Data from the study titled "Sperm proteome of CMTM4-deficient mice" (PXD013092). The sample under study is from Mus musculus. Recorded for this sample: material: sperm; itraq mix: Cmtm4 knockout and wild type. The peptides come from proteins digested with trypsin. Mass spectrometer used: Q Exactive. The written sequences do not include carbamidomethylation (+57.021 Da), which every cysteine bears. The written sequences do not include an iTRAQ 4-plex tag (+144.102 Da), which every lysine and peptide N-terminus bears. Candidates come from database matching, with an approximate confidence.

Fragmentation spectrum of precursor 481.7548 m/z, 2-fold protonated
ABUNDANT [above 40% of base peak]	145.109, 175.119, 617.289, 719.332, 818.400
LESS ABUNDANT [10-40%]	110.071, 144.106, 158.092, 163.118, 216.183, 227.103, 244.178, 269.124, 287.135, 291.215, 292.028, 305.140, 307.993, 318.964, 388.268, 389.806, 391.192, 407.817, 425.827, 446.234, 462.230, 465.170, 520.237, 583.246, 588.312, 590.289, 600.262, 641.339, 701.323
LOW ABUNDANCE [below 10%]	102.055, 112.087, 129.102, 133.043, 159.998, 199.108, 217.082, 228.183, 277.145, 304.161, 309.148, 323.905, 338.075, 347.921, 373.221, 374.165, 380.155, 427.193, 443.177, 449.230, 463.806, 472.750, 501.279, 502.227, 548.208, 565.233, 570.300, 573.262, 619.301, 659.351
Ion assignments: immonium E (102.055) | immonium R-NH3 (112.087) | intact tag (145.109) | y1-NH3 (158.092) | y1 (175.119) | a1 (216.183) | b1 (244.178) | y2-NH3 (287.135) | y2 (304.161) | b2 (373.221) | y4 (462.230) | parent-H2O 2+ (472.750) | b3 (501.279) | b4-H2O (570.300) | y5-NH3 (573.262) | b4 (588.312) | y5 (590.289) | b5-H2O (641.339) | b5 (659.351) | y6-H2O (701.323) | y6 (719.332)
Rank 1: VEQSAER - 0.99
Formula: C36[13C]3H67N12[15N]O15
Calculated mass: 961.4951 Da
Intensity explained: 39%
Backbone bonds with an ion: 6 of 6
Measured neutral mass: 961.495 Da
Order not shown by the fragments: none